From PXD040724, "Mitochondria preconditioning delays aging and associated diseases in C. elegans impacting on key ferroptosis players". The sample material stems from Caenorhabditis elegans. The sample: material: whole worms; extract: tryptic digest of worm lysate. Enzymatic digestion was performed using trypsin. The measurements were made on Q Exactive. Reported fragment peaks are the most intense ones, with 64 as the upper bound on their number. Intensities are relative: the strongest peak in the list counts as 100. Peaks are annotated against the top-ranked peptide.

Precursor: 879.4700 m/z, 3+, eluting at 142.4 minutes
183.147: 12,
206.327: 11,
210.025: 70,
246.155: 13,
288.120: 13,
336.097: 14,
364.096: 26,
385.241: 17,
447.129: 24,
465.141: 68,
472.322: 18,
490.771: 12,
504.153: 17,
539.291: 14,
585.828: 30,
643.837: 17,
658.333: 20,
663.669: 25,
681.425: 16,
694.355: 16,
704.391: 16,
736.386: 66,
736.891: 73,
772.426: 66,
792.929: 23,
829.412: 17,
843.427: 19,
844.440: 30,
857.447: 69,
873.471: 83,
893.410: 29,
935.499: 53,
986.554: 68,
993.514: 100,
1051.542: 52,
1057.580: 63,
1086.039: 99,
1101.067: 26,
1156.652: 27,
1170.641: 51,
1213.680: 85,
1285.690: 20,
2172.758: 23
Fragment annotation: 246.155 (y2), 385.241 (internal-VALT), 472.322 (y4), 772.426 (y7), 873.471 (y8), 986.554 (y9), 1057.580 (y10), 1156.652 (y11), 1213.680 (y12)
Proposed sequence: GWEKPSPIQEASIGVALTGQDILAR (prob. 90%)
Modified residues: none | Elemental formula: C117H190N32O37 | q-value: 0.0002 | Protein match: ATP-dependent RNA helicase cgh-1 (cgh-1, Q95YF3) | Protein positions: 62-86 | Species: Caenorhabditis elegans